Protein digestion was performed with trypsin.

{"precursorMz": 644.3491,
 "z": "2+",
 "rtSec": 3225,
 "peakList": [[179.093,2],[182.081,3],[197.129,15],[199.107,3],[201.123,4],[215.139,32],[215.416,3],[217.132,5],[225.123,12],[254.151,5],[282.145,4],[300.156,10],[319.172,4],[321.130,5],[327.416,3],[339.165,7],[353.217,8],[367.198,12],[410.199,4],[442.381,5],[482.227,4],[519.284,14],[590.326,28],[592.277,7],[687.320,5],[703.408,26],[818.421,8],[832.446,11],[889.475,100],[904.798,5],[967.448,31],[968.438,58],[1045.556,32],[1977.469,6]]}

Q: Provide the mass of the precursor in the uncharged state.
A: The neutral mass is 1286.684 Da, from (m/z − 1.00728) × 2.

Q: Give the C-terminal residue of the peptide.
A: It is arginine (R).

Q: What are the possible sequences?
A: EIGVGEIASISGR (prob. 99%)

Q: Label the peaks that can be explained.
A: 889.475 y9, 1045.556 y11, 215.139 a2, 590.326 y6, 703.408 y7, 519.284 y5, 225.123 b2-H2O, 832.446 y8, 300.156 b3, 201.123 internal-SI, 282.145 b3-H2O, 319.172 y3

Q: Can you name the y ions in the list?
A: y3, y5, y6, y7, y8, y9 and y11.

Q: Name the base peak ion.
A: Ion: y9. m/z: 889.475. Corresponds to the last 9 residues (GEIASISGR), charge 1+.

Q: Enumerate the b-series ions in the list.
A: b3.